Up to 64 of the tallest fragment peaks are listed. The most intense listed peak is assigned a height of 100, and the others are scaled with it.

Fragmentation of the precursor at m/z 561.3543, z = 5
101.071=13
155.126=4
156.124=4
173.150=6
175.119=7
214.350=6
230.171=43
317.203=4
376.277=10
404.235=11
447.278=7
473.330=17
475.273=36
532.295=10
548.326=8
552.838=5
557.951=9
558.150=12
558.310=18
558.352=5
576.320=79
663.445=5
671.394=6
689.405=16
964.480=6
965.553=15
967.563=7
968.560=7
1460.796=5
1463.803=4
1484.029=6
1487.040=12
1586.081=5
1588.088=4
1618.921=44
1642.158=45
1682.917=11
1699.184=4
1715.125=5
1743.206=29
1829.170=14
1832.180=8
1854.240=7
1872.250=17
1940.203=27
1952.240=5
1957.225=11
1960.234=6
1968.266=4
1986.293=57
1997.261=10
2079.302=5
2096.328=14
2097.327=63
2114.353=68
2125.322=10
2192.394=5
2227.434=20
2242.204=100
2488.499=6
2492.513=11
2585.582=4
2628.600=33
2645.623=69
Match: (+229.16)-SSATIQNETPK(+229.16)K(+229.16)K(+229.16)PK(+229.16) - confident
Elemental formula: C111[13C]20H225N26[15N]5O34
Monoisotopic mass: 2801.7353 Da
Backbone bonds with an ion: 11 of 14
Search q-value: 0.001
From protein: Protein FAM76B (FAM76B, Q5HYJ3)
Protein positions: 207-221
Taxon: Homo sapiens
Residues whose order the peaks leave open: P10-K13
Assignments:
576.320	b_4+
2114.353	y_10+
2097.327	y_10-NH3+
1986.293	y_9+
1642.158	y_6+
230.171	cleaved tag
475.273	b_3+
1743.206	y_7+
2227.434	y_11+
558.310	b_4-H2O+
473.330	y_2+
1872.250	y_8+
689.405	b_5+
2096.328	y_10-H2O+
101.071	immonium Q
558.150	precursor-NH3^5 isotope
404.235	b_2+
376.277	y_1+
557.951	precursor-NH3^5
548.326	a_4+
447.278	a_3+
1854.240	y_8-H2O+
671.394	b_5-H2O+
558.352	precursor-NH3^5 2nd isotope
317.203	b_1+
1968.266	y_9-H2O+

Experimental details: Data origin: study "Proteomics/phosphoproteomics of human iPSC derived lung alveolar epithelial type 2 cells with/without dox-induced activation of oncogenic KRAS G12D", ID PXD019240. The sample was taken from Homo sapiens. Sample details: strain: iPSC line with NKX2-1 GFP and SFTPC tdTomato reporters; material: iPSC-derived alveolar epithelial type 2 cells; genotype: doxycycline-inducible KRAS G12D in AAVS1; extract: whole proteome; tmt mix: doxycycline vs vehicle. The protease here was trypsin. What were the spectra measured on? Q Exactive HF-X. The peak lists were processed by MaxQuant, which moves fragments of known charge to their 1+ m/z.